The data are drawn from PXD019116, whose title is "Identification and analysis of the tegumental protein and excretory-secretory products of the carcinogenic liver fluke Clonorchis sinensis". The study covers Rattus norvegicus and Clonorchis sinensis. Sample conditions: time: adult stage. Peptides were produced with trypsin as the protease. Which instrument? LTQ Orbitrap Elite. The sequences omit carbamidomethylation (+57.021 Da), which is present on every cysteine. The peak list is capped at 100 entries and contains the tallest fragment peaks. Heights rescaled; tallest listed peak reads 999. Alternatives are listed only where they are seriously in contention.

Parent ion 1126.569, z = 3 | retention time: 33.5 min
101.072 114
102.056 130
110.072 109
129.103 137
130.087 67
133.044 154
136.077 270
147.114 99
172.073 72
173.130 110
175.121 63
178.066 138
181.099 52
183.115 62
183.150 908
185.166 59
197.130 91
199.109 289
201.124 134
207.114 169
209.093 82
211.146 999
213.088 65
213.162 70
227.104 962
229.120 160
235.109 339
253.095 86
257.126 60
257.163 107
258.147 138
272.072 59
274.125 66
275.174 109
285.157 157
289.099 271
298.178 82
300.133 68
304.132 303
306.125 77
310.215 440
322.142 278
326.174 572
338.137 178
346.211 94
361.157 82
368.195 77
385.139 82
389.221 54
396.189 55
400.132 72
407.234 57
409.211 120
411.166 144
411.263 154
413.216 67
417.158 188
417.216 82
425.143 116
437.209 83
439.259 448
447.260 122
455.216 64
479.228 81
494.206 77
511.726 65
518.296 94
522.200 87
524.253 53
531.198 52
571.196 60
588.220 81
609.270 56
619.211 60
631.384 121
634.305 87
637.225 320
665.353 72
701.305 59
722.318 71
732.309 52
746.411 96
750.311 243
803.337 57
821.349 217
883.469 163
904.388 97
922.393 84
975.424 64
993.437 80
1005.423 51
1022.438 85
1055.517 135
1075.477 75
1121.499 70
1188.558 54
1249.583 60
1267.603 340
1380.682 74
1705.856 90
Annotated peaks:
ion	m/z
immonium Q	101.07
immonium E	102.06
immonium H	110.07
y1-H2O	129.10
y1-NH3	130.09
immonium C(cam)	133.04
immonium Y	136.08
y1	147.11
a2	207.11
b2	235.11
y2-H2O	257.16
y2-NH3	258.15
y2	275.17
internal-NGL	285.16
internal-QNG	300.13
b3-H2O	304.13
internal-LVP	310.22
b3	322.14
internal-VEP	326.17
y3	346.21
internal-SIC	361.16
internal-PDGD	385.14
internal-QNGL	413.22
internal-CQQ	417.16
b4-H2O	417.22
internal-DGDH	425.14
internal-PIVE	439.26
y4	447.26
internal-VEPE	455.22
y5	518.30
internal-PDGDH	522.20
internal-CQQN	531.20
y6	631.38
y12++	634.31
internal-PDGDHD	637.23
internal-PIVEPE	665.35
y7	746.41
y8	883.47
b9-NH3	1005.42
b9	1022.44
y10	1055.52
y12-H2O	1249.58
y12	1267.60
y13	1380.68
y16	1705.86
Proposed peptide: YASICQQNGLVPIVEPEVLPDGDHDLATAQK [99%]
Elemental formula: C147H233N39O50S | Intensity explained: 48% | Bond coverage: 15 of 30 | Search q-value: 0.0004